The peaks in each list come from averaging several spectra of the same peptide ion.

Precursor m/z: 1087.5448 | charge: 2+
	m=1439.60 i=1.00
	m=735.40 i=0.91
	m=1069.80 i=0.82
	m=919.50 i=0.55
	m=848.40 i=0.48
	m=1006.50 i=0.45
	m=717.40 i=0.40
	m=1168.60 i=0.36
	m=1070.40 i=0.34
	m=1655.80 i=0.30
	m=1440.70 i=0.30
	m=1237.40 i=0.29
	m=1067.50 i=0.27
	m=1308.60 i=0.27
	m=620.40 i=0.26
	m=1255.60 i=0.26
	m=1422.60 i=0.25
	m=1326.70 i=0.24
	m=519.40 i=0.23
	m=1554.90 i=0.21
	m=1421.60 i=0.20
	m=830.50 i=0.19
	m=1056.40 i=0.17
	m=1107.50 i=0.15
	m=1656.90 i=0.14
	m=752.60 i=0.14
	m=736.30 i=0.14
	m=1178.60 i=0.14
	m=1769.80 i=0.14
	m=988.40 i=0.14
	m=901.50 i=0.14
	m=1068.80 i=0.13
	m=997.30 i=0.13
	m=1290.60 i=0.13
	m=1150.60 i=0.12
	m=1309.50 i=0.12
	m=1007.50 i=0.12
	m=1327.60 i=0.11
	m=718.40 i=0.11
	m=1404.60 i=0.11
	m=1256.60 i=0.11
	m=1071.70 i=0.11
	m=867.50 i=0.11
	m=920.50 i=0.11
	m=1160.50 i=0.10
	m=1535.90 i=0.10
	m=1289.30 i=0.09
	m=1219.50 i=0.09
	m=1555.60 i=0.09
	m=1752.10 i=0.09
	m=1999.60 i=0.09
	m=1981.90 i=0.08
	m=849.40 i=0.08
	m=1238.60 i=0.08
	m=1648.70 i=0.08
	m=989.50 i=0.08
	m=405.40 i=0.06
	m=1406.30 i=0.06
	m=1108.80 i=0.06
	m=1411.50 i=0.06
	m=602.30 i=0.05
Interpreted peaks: y3 +TER (405.40), y4 +N (519.40), y5 +T (620.40), y6 +D (735.40), y7 +L (848.40), y8 +A (919.50), y9 +S (1006.50), y10 +T (1107.50), y11 +A (1178.60), y13 +DE (1422.60), y14 +L (1535.90), y15 +L (1648.70), b7 (752.60), b8 +D (867.50), b10 +EA (1067.50), b11 +T (1168.60), b12 +S (1255.60), b13 +A (1326.70), b14 +L (1439.60), b15 +D (1554.90), b16 +T (1655.80), b17 +N (1769.80), y5-H2O (602.30), y6-H2O (717.40), y8-H2O (901.50), y9-H2O (988.40), y11-H2O (1160.50), y12-NH3 (1290.60), y13-H2O (1404.60), b11-H2O (1150.60), b13-H2O (1308.60), b19-H2O (1981.90), y6-H2O 13C (718.40), y6 13C (736.30), y8 13C (920.50), y9 13C (1007.50), b12 13C (1256.60), b13-H2O 13C (1309.50), b13 13C (1327.60), b14 13C (1440.70), b16 13C (1656.90)
Best hit: DPSIILLDEATSALDTNTER, 0.99
Theoretical neutral mass: 2173.0750 Da
Explained intensity: 74%
Bond coverage: 13 of 19
Protein: Heavy metal tolerance protein (hmt1, Q02592)
Residues: 738-757
Species: Schizosaccharomyces pombe

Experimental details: The analysed material came from Schizosaccharomyces pombe. Fragmentation method: CID. Expect fragment mass errors of up to 0.5 m/z.